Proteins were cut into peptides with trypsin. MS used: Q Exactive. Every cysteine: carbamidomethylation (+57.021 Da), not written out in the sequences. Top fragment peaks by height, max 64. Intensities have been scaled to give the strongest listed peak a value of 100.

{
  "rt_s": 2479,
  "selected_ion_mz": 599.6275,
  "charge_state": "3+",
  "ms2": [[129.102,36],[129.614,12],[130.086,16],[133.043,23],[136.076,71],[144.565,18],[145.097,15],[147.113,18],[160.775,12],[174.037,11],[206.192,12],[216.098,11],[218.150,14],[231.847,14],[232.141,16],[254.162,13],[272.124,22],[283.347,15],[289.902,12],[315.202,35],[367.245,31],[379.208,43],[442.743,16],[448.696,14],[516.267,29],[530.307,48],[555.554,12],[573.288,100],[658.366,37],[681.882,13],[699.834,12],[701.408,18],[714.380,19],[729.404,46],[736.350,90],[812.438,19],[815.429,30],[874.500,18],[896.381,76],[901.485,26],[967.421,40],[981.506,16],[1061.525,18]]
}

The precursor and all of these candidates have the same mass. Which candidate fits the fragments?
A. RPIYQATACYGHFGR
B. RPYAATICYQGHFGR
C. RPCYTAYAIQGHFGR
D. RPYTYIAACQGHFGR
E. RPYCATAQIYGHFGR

The peptide is RPIYQATACYGHFGR (A). Counting the matched b and y ions gives 15 for A, 5 for B, 5 for C, 5 for D and 7 for E.

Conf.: 99%
Fragment annotation:
y2 232.141
y3 379.208
y4 516.267
y5 573.288
y6 736.350
y7 896.381
y7++ 448.696
y8 967.421
b2 254.162
b3 367.245
b4 530.307
b5 658.366
b6 729.404
b8 901.485
b9 1061.525
b7-H2O 812.438
a6 701.408
immonium C(cam) 133.043
immonium Y 136.076